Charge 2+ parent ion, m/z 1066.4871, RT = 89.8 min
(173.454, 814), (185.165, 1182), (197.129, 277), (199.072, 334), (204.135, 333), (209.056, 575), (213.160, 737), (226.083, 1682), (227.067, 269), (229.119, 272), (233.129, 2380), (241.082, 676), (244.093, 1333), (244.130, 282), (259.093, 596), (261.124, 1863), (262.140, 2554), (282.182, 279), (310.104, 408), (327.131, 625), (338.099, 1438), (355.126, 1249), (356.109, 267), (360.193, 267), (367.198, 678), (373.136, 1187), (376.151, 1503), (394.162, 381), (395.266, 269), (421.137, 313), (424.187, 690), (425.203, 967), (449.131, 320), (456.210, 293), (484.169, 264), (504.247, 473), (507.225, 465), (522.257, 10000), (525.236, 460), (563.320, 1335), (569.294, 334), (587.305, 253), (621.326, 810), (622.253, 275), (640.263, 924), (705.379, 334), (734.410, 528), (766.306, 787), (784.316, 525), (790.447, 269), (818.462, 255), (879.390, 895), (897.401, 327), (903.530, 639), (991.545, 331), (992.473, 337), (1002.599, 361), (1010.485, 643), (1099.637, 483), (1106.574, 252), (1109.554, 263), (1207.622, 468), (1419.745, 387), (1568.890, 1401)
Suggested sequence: ENEEPYYTDGSILVPYDK
Probability: 99%
Mods: none
Molecular formula: C96H138N20O35
Bond coverage: 10 of 17
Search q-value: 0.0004
Organism: Fusobacterium nucleatum
Interpreted peaks: 522.257 (y4), 262.140 (y2), 233.129 (int(PY-CO)), 261.124 (int(PY)), 226.083 (b2-H2O), 376.151 (int(PYD)), 244.093 (b2), 355.126 (b3-H2O), 373.136 (b3), 185.165 (int(LV-CO)), 425.203 (y3), 640.263 (int(PYYTD)), 621.326 (y5), 213.160 (int(LV)), 424.187 (int(PYY)), 241.082 (int(EE-H2O)), 259.093 (int(EE)), 734.410 (y6), 504.247 (y4-H2O), 1207.622 (y11), 525.236 (int(PYYT)), 991.545 (y9), 244.130 (y2-H2O), 197.129 (int(VP)), 227.067 (b2-NH3), 360.193 (int(VPY)), 356.109 (b3-NH3), 484.169 (b4-H2O), 1106.574 (y10)

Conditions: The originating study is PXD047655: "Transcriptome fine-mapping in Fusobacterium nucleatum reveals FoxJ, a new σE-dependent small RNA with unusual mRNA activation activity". This sample is of Fusobacterium nucleatum subsp. nucleatum ATCC 23726 origin. The sample: strain: ATCC 23726; material: cells; genome: NZ_CP028109.1. Peptides were produced with trypsin as the protease. Acquired on Orbitrap Fusion with HCD.